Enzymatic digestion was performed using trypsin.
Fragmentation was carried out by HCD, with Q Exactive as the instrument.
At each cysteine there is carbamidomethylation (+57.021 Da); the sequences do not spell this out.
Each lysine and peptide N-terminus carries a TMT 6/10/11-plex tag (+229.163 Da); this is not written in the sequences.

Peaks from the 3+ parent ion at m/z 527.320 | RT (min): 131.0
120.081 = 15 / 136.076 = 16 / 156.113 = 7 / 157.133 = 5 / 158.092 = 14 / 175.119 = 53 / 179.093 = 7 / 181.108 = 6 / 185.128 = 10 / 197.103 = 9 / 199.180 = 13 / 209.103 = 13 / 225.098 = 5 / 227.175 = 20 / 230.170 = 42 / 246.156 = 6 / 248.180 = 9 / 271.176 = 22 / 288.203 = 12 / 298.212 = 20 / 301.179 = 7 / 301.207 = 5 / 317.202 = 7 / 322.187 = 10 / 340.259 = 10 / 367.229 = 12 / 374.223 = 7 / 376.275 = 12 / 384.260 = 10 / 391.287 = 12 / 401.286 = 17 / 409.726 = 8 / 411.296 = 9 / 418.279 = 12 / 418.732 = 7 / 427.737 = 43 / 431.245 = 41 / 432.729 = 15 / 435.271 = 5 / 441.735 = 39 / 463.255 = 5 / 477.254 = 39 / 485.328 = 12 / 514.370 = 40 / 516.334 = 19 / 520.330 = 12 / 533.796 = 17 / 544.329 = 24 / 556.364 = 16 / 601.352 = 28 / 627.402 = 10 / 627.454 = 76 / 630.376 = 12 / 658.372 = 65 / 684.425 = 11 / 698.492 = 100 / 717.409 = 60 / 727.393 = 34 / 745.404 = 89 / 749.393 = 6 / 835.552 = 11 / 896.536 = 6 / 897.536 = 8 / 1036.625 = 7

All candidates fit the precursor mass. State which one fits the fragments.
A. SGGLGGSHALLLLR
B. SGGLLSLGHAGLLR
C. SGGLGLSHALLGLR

Option A. The b and y ions that match come to 19 for A, 8 for B and 8 for C.

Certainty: high, 99%
Peak assignments:
| m/z | ion |
|---|---|
| 157.133 | internal-AL-CO |
| 158.092 | y1-NH3 |
| 175.119 | y1 |
| 181.108 | internal-HA-CO |
| 185.128 | internal-AL |
| 197.103 | internal-SH-CO |
| 199.180 | internal-LL-CO |
| 209.103 | internal-HA |
| 225.098 | internal-SH |
| 227.175 | internal-LL |
| 230.170 | whole tag |
| 271.176 | y2-NH3 |
| 288.203 | y2 |
| 298.212 | internal-ALL |
| 317.202 | b1 |
| 322.187 | internal-HAL |
| 340.259 | internal-LLL |
| 374.223 | b2 |
| 384.260 | y3-NH3 |
| 401.286 | y3 |
| 411.296 | internal-ALLL |
| 418.279 | y7^2 |
| 431.245 | b3 |
| 432.729 | b8-H2O^2 |
| 435.271 | internal-HALL |
| 441.735 | b8^2 |
| 477.254 | b9^2 |
| 514.370 | y4 |
| 516.334 | a4 |
| 533.796 | b10^2 |
| 544.329 | b4 |
| 601.352 | b5 |
| 627.454 | y5 |
| 630.376 | a6 |
| 658.372 | b6 |
| 698.492 | y6 |
| 717.409 | a7 |
| 727.393 | b7-H2O |
| 745.404 | b7 |
| 835.552 | y7 |
| 1036.625 | y10 |